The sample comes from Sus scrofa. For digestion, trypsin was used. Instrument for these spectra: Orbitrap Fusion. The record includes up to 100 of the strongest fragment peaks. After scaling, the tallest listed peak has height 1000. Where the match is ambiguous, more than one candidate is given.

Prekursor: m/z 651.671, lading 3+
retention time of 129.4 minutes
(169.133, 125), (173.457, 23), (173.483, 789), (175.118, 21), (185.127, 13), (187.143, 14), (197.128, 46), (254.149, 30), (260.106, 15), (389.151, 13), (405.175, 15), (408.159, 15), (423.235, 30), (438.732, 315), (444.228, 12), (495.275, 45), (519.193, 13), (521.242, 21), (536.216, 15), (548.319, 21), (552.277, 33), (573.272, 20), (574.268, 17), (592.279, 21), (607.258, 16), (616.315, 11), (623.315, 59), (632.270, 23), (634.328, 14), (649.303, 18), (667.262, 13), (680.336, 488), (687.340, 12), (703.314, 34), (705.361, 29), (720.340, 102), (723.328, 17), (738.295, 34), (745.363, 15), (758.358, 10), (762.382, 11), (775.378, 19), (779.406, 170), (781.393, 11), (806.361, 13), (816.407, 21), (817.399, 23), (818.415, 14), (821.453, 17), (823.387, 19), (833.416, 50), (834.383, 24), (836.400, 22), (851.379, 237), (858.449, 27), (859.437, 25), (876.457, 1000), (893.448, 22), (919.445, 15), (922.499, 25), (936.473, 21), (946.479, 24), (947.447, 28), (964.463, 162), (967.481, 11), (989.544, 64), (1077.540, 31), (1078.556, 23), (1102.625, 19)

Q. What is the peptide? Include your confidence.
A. LAMQEFMILPVGAETFR
Assignment confidence: 99%
Lower-ranked matches: none

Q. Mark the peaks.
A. 169.133 -> PV-CO internal, 175.118 -> y1, 185.127 -> b2, 197.128 -> PV internal, 254.149 -> PVG internal, 260.106 -> MQ internal, 389.151 -> MQE internal, 405.175 -> QEF internal, 408.159 -> EFM internal, 423.235 -> y3, 438.732 -> y8++, 444.228 -> b4, 495.275 -> y9++, 521.242 -> EFMI internal, 536.216 -> MQEF internal, 552.277 -> y4, 573.272 -> b5, 623.315 -> y5, 680.336 -> y6, 703.314 -> b6-NH3, 720.340 -> b6, 762.382 -> y7-NH3, 779.406 -> y7, 823.387 -> a7, 851.379 -> b7, 858.449 -> y8-H2O, 859.437 -> y8-NH3, 876.457 -> y8, 936.473 -> a8, 964.463 -> b8, 989.544 -> y9, 1077.540 -> b9, 1102.625 -> y10